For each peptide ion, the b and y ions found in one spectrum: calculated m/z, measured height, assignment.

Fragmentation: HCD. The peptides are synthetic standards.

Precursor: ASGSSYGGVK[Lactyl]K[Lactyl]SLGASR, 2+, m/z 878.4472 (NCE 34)
159.0764 (10) <b2>
175.1190 (55) <y1>
216.0979 (6) <b3>
262.1510 (14) <y2>
303.1299 (4) <b4>
333.1881 (7) <y3>
390.2096 (27) <y4>
503.2936 (10) <y5>
590.3256 (37) <y6>
790.4418 (46) <y7>
990.5579 (60) <y8>
1089.6262 (14) <y9>
1146.6477 (31) <y10>
1203.6692 (100) <y11>
1366.7325 (29) <y12>
1453.7645 (18) <y13>

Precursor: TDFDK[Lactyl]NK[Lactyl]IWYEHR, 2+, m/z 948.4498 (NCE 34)
175.1190 (40) <y1>
217.0819 (24) <b2>
312.1779 (58) <y2>
364.1503 (7) <b3>
441.2205 (27) <y3>
479.1772 (4) <b4>
604.2838 (41) <y4>
679.2933 (10) <b5>
790.3631 (100) <y5>
793.3363 (9) <b6>
903.4471 (61) <y6>
993.4524 (14) <b7>
1103.5632 (32) <y7>
1217.6062 (50) <y8>
1417.7223 (19) <y9>
1532.7493 (10) <y10>

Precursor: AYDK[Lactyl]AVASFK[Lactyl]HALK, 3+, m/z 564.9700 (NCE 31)
147.1128 (4) <y1>
166.1206 (1) <y3^2+>
235.1077 (4) <b2>
260.1969 (2) <y2>
331.2340 (1) <y3>
350.1347 (1) <b3>
396.2003 (1) <b7^2+>
408.2423 (2) <y6^2+>
451.7584 (11) <y7^2+>
468.2929 (3) <y4>
487.2769 (5) <y8^2+>
536.8111 (1) <y9^2+>
550.2507 (1) <b4>
572.3297 (3) <y10^2+>
613.3086 (1) <b10^2+>
621.2878 (2) <b5>
668.4090 (2) <y5>
672.3877 (1) <y11^2+>
720.3563 (1) <b6>
729.9012 (1) <y12^2+>
811.4329 (1) <y13^2+>
815.4774 (1) <y6>
902.5094 (100) <y7>
973.5466 (8) <y8>
1072.6150 (2) <y9>
1143.6521 (2) <y10>

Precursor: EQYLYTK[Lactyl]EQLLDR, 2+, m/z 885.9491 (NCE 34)
175.1190 (48) <y1>
258.1085 (61) <b2>
290.1459 (12) <y2>
403.2299 (14) <y3>
421.1718 (27) <b3>
516.3140 (9) <y4>
534.2559 (4) <b4>
644.3726 (19) <y5>
773.4152 (28) <y6>
973.5313 (32) <y7>
1074.5790 (81) <y8>
1237.6423 (100) <y9>
1350.7263 (37) <y10>
1513.7897 (27) <y11>

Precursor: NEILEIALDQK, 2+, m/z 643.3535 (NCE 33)
147.1128 (50) <y1>
275.1714 (66) <y2>
357.1768 (22) <b3>
470.2609 (59) <b4>
503.2824 (100) <y4>
574.3195 (96) <y5>
599.3035 (38) <b5>
687.4036 (79) <y6>
712.3876 (32) <b6>
816.4462 (78) <y7>

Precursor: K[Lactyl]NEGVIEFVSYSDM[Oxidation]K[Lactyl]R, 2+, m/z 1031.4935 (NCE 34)
175.1190 (28) <y1>
315.1663 (100) <b2>
375.2350 (8) <y2>
444.2089 (34) <b3>
501.2303 (25) <b4>
522.2704 (14) <y3>
600.2988 (15) <b5>
637.2974 (5) <y4>
724.3294 (17) <y5>
887.3928 (11) <y6>
974.4247 (59) <y7>
989.4938 (3) <b8>
1073.4932 (28) <y8>
1220.5616 (29) <y9>
1349.6042 (35) <y10>
1462.6882 (38) <y11>
1618.7781 (11) <y13>
1747.8207 (7) <y14>

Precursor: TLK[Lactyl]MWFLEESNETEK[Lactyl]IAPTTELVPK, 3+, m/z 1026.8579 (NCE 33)
147.1128 (17) <y1>
215.1390 (46) <b2>
244.1656 (8) <y2>
343.2340 (12) <y3>
415.2551 (19) <b3>
478.2766 (8) <y9^2+>
585.3607 (11) <y5>
1098.0325 (12) <b17^2+>
1146.5588 (10) <b18^2+>
1197.0826 (100) <b19^2+>
1247.6066 (39) <b20^2+>

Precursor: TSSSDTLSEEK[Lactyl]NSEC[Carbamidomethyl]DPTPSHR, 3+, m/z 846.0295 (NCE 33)
175.1190 (52) <y1>
189.0870 (23) <b2>
312.1779 (7) <y2>
399.2099 (6) <y3>
405.1987 (8) <y7^2+>
478.1780 (6) <b5>
496.2627 (59) <y4>
694.3631 (100) <y6>
809.3900 (14) <y7>

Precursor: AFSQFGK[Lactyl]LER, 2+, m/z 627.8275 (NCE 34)
175.1190 (31) <y1>
219.1128 (32) <b2>
304.1616 (11) <y2>
306.1448 (6) <b3>
337.6952 (1) <y5^2+>
411.2294 (3) <y6^2+>
417.2456 (18) <y3>
434.2034 (2) <b4>
518.7747 (1) <y8^2+>
581.2719 (2) <b5>
617.3617 (9) <y4>
638.2933 (1) <b6>
674.3832 (81) <y5>
821.4516 (100) <y6>
949.5101 (25) <y7>
1036.5422 (87) <y8>
1183.6106 (1) <y9>

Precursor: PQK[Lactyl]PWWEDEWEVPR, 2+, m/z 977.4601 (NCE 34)
175.1190 (13) <y1>
226.1186 (45) <b2>
272.1717 (14) <y2>
371.2401 (9) <y3>
426.2347 (48) <b3>
500.2827 (2) <y4>
686.3621 (10) <y5>
764.8464 (5) <y11^2+>
815.4046 (16) <y6>
864.9045 (4) <y12^2+>
930.4316 (10) <y7>
1059.4741 (18) <y8>
1245.5535 (22) <y9>
1431.6328 (11) <y10>
1528.6855 (100) <y11>
1728.8016 (10) <y12>

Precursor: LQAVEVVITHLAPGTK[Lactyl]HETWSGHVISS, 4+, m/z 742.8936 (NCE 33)
193.0819 (9) <y2>
242.1499 (100) <b2>
300.1610 (33) <y6^2+>
306.1660 (3) <y3>
313.1870 (40) <b3>
412.2554 (5) <b4>
542.2933 (4) <y5>
686.3468 (5) <y7>
847.9103 (6) <y15^2+>
883.4288 (5) <y16^2+>
909.8082 (4) <y25^3+>
973.4738 (6) <y9>
1008.5003 (16) <y18^2+>
1059.0242 (6) <y19^2+>
1102.5164 (5) <y10>
1165.1003 (4) <y21^2+>
1214.6346 (5) <y22^2+>
1239.5753 (6) <y11>
1694.8132 (14) <y15>

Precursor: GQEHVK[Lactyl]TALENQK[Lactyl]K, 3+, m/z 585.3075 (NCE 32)
147.1128 (63) <y1>
186.0873 (19) <b2>
276.1323 (12) <b5^2+>
347.2289 (38) <y2>
359.6901 (1) <y5^2+>
376.1903 (10) <b6^2+>
416.2322 (14) <y6^2+>
426.7141 (22) <b7^2+>
452.1888 (9) <b4>
462.2327 (24) <b8^2+>
475.2875 (10) <y3>
518.7747 (3) <b9^2+>
551.2573 (42) <b5>
583.2960 (6) <b10^2+>
589.3304 (68) <y4>
640.3175 (4) <b11^2+>
704.3468 (6) <b12^2+>
718.3730 (100) <y5>
751.3734 (32) <b6>
784.9175 (1) <y12^2+>
804.4048 (2) <b13^2+>
831.4570 (55) <y6>
852.4210 (26) <b7>
902.4942 (22) <y7>
923.4581 (45) <b8>
1003.5419 (12) <y8>
1036.5422 (8) <b9>
1407.6863 (1) <b12>

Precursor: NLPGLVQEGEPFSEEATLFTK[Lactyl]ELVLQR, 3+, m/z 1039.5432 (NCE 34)
175.1190 (39) <y1>
228.1343 (14) <b2>
303.1775 (33) <y2>
325.1870 (4) <b3>
382.2085 (8) <b4>
416.2616 (75) <y3>
479.2900 (2) <y7^2+>
495.2926 (25) <b5>
515.3300 (60) <y4>
529.8138 (1) <y8^2+>
594.3610 (15) <b6>
603.3481 (1) <y9^2+>
628.4141 (31) <y5>
722.4196 (7) <b7>
757.4567 (46) <y6>
851.4622 (8) <b8>
908.4836 (3) <b9>
957.5728 (42) <y7>
1037.5262 (29) <b10>
1058.6205 (67) <y8>
1205.6888 (100) <y9>
1281.6473 (7) <b12>
1318.7729 (24) <y10>
1368.6794 (2) <b13>
1419.8206 (23) <y11>
1490.8577 (8) <y12>
1497.7220 (2) <b14>
1619.9003 (5) <y13>
1748.9429 (1) <y14>
1835.9750 (2) <y15>

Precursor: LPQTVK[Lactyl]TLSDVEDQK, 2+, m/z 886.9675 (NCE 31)
147.1128 (100) <y1>
211.1441 (38) <b2>
275.1714 (56) <y2>
339.2027 (20) <b3>
390.1983 (39) <y3>
440.2504 (22) <b4>
519.2409 (40) <y4>
539.3188 (15) <b5>
618.3093 (48) <y5>
692.3719 (4) <b12^2+>
733.3363 (12) <y6>
739.4349 (22) <b6>
820.3683 (45) <y7>
830.4254 (35) <y14^2+>
840.4825 (3) <b7>
933.4524 (56) <y8>
1034.5000 (31) <y9>
1155.6256 (2) <b10>
1234.6161 (68) <y10>
1333.6846 (22) <y11>
1434.7322 (33) <y12>
1562.7908 (5) <y13>